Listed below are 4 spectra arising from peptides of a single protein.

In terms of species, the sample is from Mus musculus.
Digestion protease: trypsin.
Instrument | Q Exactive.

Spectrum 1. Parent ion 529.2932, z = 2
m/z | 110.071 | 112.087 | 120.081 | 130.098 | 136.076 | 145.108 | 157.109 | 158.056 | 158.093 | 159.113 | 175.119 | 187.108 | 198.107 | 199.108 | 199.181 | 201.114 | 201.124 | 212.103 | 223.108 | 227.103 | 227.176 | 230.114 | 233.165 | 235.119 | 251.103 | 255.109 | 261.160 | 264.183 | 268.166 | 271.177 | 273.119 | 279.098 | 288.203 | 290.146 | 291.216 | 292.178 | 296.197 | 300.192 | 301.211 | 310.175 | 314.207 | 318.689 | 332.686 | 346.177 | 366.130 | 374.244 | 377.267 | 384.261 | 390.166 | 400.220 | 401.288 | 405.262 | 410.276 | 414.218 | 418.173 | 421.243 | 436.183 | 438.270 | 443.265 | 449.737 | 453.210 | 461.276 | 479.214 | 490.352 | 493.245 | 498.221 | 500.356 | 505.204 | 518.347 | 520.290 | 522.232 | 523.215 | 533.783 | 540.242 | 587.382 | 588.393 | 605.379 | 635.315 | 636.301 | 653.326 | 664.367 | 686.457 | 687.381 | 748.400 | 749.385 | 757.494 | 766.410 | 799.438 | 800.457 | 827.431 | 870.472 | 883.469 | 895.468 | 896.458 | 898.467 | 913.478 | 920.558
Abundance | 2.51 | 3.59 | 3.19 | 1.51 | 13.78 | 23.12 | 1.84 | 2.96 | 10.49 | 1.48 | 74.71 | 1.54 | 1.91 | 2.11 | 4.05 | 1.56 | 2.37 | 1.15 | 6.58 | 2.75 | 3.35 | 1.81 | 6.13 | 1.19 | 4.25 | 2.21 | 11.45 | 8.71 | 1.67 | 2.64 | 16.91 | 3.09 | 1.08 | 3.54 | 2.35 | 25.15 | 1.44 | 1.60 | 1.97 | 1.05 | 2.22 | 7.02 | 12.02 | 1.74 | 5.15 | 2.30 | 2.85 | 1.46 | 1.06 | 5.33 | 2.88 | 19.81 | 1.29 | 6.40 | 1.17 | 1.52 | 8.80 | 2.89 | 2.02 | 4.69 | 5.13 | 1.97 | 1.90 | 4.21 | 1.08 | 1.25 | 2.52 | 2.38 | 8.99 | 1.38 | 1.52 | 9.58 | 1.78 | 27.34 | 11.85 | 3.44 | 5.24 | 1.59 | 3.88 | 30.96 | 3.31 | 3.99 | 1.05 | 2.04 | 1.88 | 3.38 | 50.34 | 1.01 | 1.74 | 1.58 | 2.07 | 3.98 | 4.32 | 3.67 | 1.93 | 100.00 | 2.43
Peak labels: 175.119 is y(1)+, 290.146 is y(2)+, 453.210 is y(3)+, 540.242 is y(4)+, 653.326 is y(5)+, 766.410 is y(6)+, 292.178 is b(1)+, 405.262 is b(2)+, 518.347 is b(3)+, 605.379 is b(4)+, 883.469 is b(6)+, 157.109 is y(1)-H2O+, 158.093 is y(1)-NH3+, 273.119 is y(2)-NH3+, 436.183 is y(3)-NH3+, 522.232 is y(4)-H2O+, 523.215 is y(4)-NH3+, 635.315 is y(5)-H2O+, 636.301 is y(5)-NH3+, 748.400 is y(6)-H2O+, 749.385 is y(6)-NH3+, 264.183 is a(1)+, 377.267 is a(2)+, 490.352 is a(3)+, 520.290 is parent-H2O++, 199.181 is int. LI-CO, 201.124 is int. IS, 223.108 is int. SY-CO, 227.176 is int. LI, 251.103 is int. SY, 279.098 is int. YD, 296.197 is int. LIS-H2O, 314.207 is int. LIS, 366.130 is int. SYD, 479.214 is int. ISYD, 112.087 is immonium R-NH3, 120.081 is immonium F, 136.076 is immonium Y, 145.108 is intact tag
Peptide matches: {"[iTRAQ4plex]-FLISYDR": "near certain, 99%"}

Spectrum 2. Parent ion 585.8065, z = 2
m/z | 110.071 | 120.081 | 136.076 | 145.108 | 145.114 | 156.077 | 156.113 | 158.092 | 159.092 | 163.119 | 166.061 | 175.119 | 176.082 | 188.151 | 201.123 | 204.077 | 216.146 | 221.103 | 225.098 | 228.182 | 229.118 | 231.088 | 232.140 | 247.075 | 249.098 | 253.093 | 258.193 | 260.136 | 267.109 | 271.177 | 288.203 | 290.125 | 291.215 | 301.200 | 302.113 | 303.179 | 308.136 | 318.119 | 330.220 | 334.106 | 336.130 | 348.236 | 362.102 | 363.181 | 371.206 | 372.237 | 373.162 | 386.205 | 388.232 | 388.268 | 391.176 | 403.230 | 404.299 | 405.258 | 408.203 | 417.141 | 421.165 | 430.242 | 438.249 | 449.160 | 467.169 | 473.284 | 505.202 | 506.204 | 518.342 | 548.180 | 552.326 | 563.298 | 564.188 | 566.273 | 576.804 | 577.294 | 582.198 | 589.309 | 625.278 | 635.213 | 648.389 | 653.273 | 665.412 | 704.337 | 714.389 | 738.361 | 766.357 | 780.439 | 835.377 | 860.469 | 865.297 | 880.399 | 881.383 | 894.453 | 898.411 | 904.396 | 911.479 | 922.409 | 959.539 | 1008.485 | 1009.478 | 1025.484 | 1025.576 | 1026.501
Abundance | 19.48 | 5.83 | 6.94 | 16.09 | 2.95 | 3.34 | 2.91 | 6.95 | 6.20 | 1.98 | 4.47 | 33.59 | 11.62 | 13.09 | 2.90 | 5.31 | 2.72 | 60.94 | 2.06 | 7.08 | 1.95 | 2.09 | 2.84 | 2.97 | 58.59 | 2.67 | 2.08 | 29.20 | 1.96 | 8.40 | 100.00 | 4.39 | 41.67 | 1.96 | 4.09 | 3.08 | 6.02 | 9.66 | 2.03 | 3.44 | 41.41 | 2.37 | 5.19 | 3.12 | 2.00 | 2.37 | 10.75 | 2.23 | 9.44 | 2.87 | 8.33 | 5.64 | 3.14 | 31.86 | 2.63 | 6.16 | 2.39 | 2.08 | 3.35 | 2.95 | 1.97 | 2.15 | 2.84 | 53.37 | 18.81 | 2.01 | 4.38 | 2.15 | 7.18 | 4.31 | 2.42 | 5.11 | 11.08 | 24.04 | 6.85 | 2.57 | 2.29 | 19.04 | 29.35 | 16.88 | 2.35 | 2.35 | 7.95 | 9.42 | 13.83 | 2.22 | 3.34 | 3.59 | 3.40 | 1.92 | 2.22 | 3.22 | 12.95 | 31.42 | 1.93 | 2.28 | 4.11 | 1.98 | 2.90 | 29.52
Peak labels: 291.215 is y(1)+, 405.258 is y(2)+, 518.342 is y(3)+, 665.412 is y(4)+, 780.439 is y(5)+, 911.479 is y(6)+, 260.136 is b(1)+, 391.176 is b(2)+, 506.204 is b(3)+, 653.273 is b(4)+, 766.357 is b(5)+, 880.399 is b(6)+, 388.232 is y(2)-NH3+, 648.389 is y(4)-NH3+, 894.453 is y(6)-NH3+, 373.162 is b(2)-H2O+, 232.140 is a(1)+, 363.181 is a(2)+, 625.278 is a(4)+, 738.361 is a(5)+, 576.804 is parent-H2O++, 577.294 is parent-NH3++, 120.081 is immonium F, 145.108 is intact tag
Peptide matches: {"[iTRAQ4plex]-DMDFLNK[iTRAQ4plex]": "near certain, 99%"}

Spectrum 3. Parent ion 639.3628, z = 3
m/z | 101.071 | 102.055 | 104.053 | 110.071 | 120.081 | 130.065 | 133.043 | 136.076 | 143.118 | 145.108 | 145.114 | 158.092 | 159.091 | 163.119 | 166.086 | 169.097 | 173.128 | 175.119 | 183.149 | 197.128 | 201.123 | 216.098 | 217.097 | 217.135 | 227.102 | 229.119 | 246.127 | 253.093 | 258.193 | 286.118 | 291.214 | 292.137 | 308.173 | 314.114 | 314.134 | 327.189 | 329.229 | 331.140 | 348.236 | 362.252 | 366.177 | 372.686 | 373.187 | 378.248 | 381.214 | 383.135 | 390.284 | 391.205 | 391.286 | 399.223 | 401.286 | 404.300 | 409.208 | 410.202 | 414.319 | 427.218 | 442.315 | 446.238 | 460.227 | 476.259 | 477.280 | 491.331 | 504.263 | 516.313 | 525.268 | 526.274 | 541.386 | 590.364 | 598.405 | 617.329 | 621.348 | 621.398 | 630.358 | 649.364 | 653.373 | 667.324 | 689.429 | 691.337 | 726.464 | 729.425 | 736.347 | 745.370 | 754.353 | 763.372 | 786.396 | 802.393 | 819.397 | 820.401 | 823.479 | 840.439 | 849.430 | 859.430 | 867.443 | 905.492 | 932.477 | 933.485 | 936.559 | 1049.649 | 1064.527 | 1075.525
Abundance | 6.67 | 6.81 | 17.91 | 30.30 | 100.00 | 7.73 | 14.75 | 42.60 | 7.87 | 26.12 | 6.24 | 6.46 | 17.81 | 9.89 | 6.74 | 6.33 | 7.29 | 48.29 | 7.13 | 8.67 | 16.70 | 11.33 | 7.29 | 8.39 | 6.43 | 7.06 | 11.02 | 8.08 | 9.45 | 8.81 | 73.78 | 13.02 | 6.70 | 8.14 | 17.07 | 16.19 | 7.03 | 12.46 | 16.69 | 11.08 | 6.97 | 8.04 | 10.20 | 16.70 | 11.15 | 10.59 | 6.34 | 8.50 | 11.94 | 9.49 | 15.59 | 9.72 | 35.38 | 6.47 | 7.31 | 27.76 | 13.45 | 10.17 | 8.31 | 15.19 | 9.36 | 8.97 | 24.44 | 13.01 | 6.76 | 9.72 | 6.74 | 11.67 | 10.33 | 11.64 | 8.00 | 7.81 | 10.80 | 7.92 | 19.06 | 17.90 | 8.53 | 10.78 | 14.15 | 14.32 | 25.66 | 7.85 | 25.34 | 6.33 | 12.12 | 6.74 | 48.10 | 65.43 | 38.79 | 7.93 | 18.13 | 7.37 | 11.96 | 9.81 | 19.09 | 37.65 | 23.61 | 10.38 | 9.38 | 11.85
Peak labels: 175.119 is y(1)+, 401.286 is y(3)+, 516.313 is y(4)+, 653.373 is y(5)+, 327.189 is y(5)++, 823.479 is y(7)+, 936.559 is y(8)+, 1049.649 is y(9)+, 258.193 is b(1)+, 504.263 is b(3)+, 667.324 is b(4)+, 754.353 is b(5)+, 867.443 is b(6)+, 158.092 is y(1)-NH3+, 736.347 is b(5)-H2O+, 849.430 is b(6)-H2O+, 476.259 is a(3)+, 308.173 is int. GIH, 366.177 is int. IHD, 104.053 is immonium M, 110.071 is immonium H, 136.076 is immonium Y, 145.108 is intact tag
Peptide matches: {"[iTRAQ4plex]-IMDYSLLLGIHDIIR": "near certain, 99%"}

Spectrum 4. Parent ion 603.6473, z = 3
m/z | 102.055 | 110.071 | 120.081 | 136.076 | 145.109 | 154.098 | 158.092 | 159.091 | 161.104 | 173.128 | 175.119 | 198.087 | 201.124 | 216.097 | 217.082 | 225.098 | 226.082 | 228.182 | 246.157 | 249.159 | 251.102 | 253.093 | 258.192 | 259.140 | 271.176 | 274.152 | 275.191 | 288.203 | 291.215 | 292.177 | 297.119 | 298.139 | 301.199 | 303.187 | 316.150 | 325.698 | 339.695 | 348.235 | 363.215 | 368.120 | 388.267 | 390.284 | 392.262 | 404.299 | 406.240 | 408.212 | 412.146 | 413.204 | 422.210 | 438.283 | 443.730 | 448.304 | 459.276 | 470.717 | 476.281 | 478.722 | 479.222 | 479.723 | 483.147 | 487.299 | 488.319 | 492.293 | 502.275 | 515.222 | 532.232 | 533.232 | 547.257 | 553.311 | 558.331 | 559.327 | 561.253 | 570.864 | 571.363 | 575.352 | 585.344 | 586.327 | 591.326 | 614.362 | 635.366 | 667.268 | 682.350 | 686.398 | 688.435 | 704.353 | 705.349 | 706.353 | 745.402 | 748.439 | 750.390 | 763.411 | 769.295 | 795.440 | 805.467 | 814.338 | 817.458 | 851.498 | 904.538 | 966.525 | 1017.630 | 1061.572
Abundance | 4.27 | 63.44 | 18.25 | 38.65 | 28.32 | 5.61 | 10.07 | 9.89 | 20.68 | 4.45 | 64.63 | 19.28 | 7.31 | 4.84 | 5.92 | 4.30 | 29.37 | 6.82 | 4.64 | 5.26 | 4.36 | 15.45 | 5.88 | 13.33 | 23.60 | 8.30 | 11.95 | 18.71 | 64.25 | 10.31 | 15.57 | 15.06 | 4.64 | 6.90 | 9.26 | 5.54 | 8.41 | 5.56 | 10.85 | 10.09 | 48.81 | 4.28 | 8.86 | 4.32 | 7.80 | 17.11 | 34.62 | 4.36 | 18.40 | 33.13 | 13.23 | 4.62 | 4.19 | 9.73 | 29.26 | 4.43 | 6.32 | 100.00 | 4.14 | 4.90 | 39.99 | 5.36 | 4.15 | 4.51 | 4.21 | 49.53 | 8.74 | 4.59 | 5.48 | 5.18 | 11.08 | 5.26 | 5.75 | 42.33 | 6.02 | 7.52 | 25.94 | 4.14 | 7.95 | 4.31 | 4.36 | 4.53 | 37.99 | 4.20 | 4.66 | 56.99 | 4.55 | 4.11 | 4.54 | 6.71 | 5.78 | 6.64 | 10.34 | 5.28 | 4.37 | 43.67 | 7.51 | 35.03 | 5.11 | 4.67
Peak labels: 175.119 is y(1)+, 476.281 is y(4)+, 575.352 is y(5)+, 688.435 is y(6)+, 851.498 is y(7)+, 966.525 is y(8)+, 292.177 is b(1)+, 363.215 is b(2)+, 591.326 is b(4)+, 706.353 is b(5)+, 422.210 is b(6)++, 479.723 is b(7)++, 561.253 is b(8)++, 158.092 is y(1)-NH3+, 259.140 is y(2)-NH3+, 413.204 is b(6)-H2O++, 470.717 is b(7)-H2O++, 448.304 is a(3)+, 173.128 is int. SL-CO, 201.124 is int. SL, 225.098 is int. DH-CO, 253.093 is int. DH, 368.120 is int. DDH, 483.147 is int. DDHD, 110.071 is immonium H, 120.081 is immonium F, 136.076 is immonium Y, 145.109 is intact tag
Peptide matches: {"[iTRAQ4plex]-FAIDDHDYLVSLTR": "near certain, 99%"}

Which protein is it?
Phosphatidylinositol 5-phosphate 4-kinase type-2 gamma (Pip4k2c, Q91XU3).

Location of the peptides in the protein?
FAIDDHDYLVSLTR (115-128), FLISYDR (141-147), DMDFLNK (242-248), IMDYSLLLGIHDIIR (278-292).

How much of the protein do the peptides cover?
The peptides cover 43 of the 421 residues, i.e. 10%.